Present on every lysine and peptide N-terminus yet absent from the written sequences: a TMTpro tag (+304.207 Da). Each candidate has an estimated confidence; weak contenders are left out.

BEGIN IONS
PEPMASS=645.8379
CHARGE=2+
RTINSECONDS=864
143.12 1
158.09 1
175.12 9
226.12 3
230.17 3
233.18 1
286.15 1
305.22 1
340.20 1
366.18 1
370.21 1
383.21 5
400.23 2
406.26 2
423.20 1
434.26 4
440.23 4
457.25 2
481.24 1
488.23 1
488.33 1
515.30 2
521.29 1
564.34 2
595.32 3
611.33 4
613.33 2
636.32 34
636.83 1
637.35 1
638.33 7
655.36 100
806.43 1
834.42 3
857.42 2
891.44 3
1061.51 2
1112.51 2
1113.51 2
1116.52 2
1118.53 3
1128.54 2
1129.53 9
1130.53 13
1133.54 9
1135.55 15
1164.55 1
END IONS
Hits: {"ESDPTGPQR": "98%"}
Formula: C47[13C]7H88N14[15N]2O20 | Theoretical neutral mass: 1289.6536 Da | Precursor mass error: +5.9 ppm | From protein: Tau-tubulin kinase 1 (Ttbk1, Q6PCN3) | Observed mass: 1289.661 Da
What each peak is: 655.36 y(6); 636.32 b(3); 175.12 y(1); 638.33 y(6)-NH3; 383.21 y(3)-NH3; 440.23 y(4)-NH3; 434.26 b(1); 834.42 b(5); 891.44 b(6); 226.12 internal-PQ; 857.42 y(8); 457.25 y(4); 406.26 a(1); 400.23 y(3); 637.35 y(6)-H2O; 636.83 precursor-H2O^2; 521.29 b(2); 806.43 a(5); 286.15 y(2)-NH3; 305.22 whole tag; 481.24 internal-PTGPQ; 158.09 y(1)-NH3

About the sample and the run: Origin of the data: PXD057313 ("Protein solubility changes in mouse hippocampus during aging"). Sample: Mus musculus. Sample conditions: run type: fraction series; material: hippocampus; fraction: 13. The peptides result from digestion with trypsin. Recorded with HCD fragmentation (instrument: Orbitrap Exploris 480).